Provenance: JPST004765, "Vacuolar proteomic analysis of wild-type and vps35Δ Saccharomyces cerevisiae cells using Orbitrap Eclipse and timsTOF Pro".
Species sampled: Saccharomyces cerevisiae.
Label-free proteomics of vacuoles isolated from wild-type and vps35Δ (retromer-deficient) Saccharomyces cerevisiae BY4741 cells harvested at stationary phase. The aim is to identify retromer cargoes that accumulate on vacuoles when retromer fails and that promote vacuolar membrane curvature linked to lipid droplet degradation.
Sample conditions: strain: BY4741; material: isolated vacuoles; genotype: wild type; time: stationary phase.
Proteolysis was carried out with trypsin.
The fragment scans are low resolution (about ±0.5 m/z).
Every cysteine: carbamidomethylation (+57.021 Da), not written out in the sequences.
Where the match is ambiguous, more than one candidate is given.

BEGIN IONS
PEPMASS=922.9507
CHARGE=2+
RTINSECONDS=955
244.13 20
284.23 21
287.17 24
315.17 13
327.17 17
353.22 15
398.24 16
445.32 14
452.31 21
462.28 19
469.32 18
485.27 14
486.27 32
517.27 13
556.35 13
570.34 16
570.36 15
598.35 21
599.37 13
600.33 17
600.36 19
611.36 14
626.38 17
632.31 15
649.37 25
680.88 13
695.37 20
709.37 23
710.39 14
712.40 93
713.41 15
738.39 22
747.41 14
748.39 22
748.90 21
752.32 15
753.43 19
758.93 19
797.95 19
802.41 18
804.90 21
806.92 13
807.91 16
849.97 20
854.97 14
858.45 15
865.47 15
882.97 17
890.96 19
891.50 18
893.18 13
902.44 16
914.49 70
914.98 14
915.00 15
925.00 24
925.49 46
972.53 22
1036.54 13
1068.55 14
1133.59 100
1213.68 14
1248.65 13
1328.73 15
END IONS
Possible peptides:
1. NEALGLNPPHGLDM[+15.9949]HIT | high
PTMs: oxidation on M14
Molecular formula: C79H125N23O26S
Theoretical neutral mass: 1843.8887 Da
Explained intensity: 34%
Protein match: 30 kDa heat shock protein (HSP30, P25619)
Peptide ends: one end was not made by the enzyme
Peak labels: 517.27 y(4), 632.31 y(5), 802.41 y(7), 1036.54 y(9), 1133.59 y(10), 680.88 y(12)²⁺, 709.37 y(13)²⁺, 244.13 b(2), 315.17 b(3), 485.27 b(5), 598.35 b(6), 712.40 b(7), 1213.68 b(12), 1328.73 b(13), 695.37 b(7)-NH3, 287.17 a(3), 570.34 a(6), 713.41 b(7) isotope